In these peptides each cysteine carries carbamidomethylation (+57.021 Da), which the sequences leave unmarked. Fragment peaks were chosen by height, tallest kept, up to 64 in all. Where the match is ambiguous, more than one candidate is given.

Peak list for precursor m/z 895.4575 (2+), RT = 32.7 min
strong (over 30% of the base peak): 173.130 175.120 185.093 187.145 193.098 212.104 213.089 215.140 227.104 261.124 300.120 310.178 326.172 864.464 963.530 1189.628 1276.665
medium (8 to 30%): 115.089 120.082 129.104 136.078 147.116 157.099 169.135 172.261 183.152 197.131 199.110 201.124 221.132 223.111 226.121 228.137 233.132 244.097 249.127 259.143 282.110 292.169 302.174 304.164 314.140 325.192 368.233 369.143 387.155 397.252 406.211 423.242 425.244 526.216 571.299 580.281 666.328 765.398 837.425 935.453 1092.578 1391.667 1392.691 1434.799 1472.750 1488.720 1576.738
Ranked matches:
#1 TLSPDSPEVVVNEFTR	firm, 99%
Elemental formula: C78H124N20O28
Calculated monoisotopic mass: 1788.8894 Da
Matched intensity: 48%
Bond coverage: 11 of 15
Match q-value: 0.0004
Fragment assignments: 175.120 -> y1 +R, 423.242 -> y3 +FT, 666.328 -> y5 +NE, 765.398 -> y6 +V, 864.464 -> y7 +V, 963.530 -> y8 +V, 1092.578 -> y9 +E, 1189.628 -> y10 +P, 1276.665 -> y11 +S, 1488.720 -> y13 +PD, 215.140 -> b2 +TL, 302.174 -> b3 +S, 259.143 -> y2-NH3, 406.211 -> y3-NH3, 197.131 -> b2-H2O, 187.145 -> a2, 282.110 -> int(SPD-H2O), 300.120 -> int(SPD), 326.172 -> int(PEV), 387.155 -> int(SPDS), 425.244 -> int(PEVV), 526.216 -> int(PDSPE), 120.082 -> immonium F

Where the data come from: The study's record names Rattus norvegicus and Clonorchis sinensis. Experimental condition: time: adult stage. Proteins were digested with trypsin. Tandem mass spectra were obtained on LTQ Orbitrap Elite.